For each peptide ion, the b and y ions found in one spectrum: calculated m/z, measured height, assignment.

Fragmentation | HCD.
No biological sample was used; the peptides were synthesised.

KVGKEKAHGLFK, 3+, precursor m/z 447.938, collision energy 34
147.113:0.50 [y1]
228.171:0.07 [b2]
285.192:0.07 [b3]
294.181:0.43 [y2]
301.176:0.18 [y5++]
336.695:0.05 [y6++]
400.742:0.05 [y7++]
407.265:0.07 [y3]
413.287:0.07 [b4]
439.764:0.05 [b8++]
464.287:0.43 [y4]
468.275:0.05 [b9++]
524.817:0.16 [b10++]
529.311:0.14 [y9++]
542.330:0.07 [b5]
557.822:1.00 [y10++]
598.351:0.20 [b11++]
601.346:0.34 [y5]
607.356:0.70 [y11++]
672.383:0.36 [y6]
800.478:0.25 [y7]
929.520:0.34 [y8]

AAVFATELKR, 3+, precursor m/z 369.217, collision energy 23
143.081:0.21 [b2]
175.119:0.03 [y1]
208.653:0.02 [y3++]
242.150:0.04 [b3]
303.214:0.02 [y2]
323.698:0.09 [y5++]
359.216:0.27 [y6++]
416.298:0.04 [y3]
432.751:1.00 [y7++]
482.285:0.68 [y8++]
517.803:0.23 [y9++]
545.341:0.06 [y4]
646.388:0.19 [y5]
717.425:0.25 [y6]
864.494:0.08 [y7]

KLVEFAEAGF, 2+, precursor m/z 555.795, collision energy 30
166.086:1.00 [y1]
223.108:0.83 [y2]
242.186:0.03 [b2]
294.145:0.17 [y3]
341.255:0.10 [b3]
344.705:0.03 [b6++]
409.226:0.04 [b7++]
423.187:0.03 [y4]
444.745:0.01 [b8++]
470.297:0.10 [b4]
494.225:0.03 [y5]
617.366:0.13 [b5]
641.293:0.03 [y6]
688.403:0.18 [b6]
817.445:0.37 [b7]
888.483:0.30 [b8]
945.504:0.31 [b9]

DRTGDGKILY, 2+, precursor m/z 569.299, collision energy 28
182.081:0.08 [y1]
272.135:0.03 [b2]
295.165:0.43 [y2]
365.678:0.12 [b7++]
422.220:0.75 [b8++]
430.204:0.01 [b4]
478.762:1.00 [b9++]
511.785:0.16 [y9++]
545.231:0.14 [b5]
593.366:0.04 [y5]
602.253:0.05 [b6]
730.348:0.23 [b7]
843.432:0.24 [b8]
956.516:0.01 [b9]

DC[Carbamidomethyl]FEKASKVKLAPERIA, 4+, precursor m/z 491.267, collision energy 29
276.065:0.22 [b2]
293.171:0.46 [y5++]
328.690:0.05 [y6++]
359.240:0.03 [y3]
404.587:0.02 [y11+++]
423.133:0.03 [b3]
449.279:0.04 [y8++]
459.911:0.16 [b12+++]
470.965:0.11 [y13+++]
488.283:0.09 [y4]
498.814:0.06 [y9++]
513.979:0.08 [y14+++]
552.176:0.03 [b4]
563.002:1.00 [y15+++]
585.336:0.59 [y5]
597.303:0.06 [b10++]
606.377:0.04 [y11++]
616.345:0.14 [y16+++]
641.896:0.09 [y12++]
653.845:0.05 [b11++]
656.373:0.13 [y6]
689.363:0.14 [b12++]
705.943:0.10 [y13++]
769.457:0.07 [y7]
770.464:0.04 [y14++]

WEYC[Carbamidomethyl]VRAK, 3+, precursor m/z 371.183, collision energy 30
147.113:0.11 [y1]
187.629:0.02 [y3++]
218.150:0.07 [y2]
237.163:0.06 [y4++]
316.129:0.03 [b2]
317.179:0.33 [y5++]
374.251:0.36 [y3]
398.710:0.22 [y6++]
463.232:0.09 [y7++]
473.319:0.56 [y4]
479.193:0.02 [b3]
633.350:1.00 [y5]
796.413:0.11 [y6]